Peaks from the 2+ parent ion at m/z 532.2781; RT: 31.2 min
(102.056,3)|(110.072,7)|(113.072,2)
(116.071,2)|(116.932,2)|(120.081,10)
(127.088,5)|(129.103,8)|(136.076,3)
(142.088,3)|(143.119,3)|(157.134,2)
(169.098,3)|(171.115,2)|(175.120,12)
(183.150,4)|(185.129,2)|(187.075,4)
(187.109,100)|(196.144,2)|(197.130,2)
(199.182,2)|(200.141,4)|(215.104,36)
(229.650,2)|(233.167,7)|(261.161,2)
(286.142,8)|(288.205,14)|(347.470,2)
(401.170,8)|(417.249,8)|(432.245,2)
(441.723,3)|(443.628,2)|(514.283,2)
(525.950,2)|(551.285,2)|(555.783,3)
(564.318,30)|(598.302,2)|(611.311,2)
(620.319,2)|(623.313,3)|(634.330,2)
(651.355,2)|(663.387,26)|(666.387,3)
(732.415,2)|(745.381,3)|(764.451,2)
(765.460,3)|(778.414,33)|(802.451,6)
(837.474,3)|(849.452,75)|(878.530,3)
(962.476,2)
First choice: DVADVFEIR
Certainty: very high, 99%
Modifications: none
Calculated mass: 1062.5346 Da
Precursor mass error: +6.6 ppm
Backbone bonds with an ion: 7 of 8
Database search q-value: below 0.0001
Source protein: FCD domain protein (DEACI_0522, A0A8S0W1U0)
Protein positions: 85-93
Stretches of unproven order: D1-V2
Ion assignments:
* 102.056 = immonium E
* 120.081 = immonium F
* 143.119 = VA-CO internal
* 171.115 = VA internal
* 175.120 = y1
* 187.109 = a2
* 215.104 = b2
* 286.142 = b3
* 288.205 = y2
* 401.170 = b4
* 417.249 = y3
* 564.318 = y4
* 663.387 = y5
* 778.414 = y6
* 849.452 = y7

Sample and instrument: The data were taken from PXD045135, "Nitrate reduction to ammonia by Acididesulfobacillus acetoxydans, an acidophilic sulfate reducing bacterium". Organism(s): Acididesulfobacillus acetoxydans. Proteins were proteolysed with trypsin. Peptides were fragmented with HCD and the spectra were recorded on Orbitrap Exploris 480.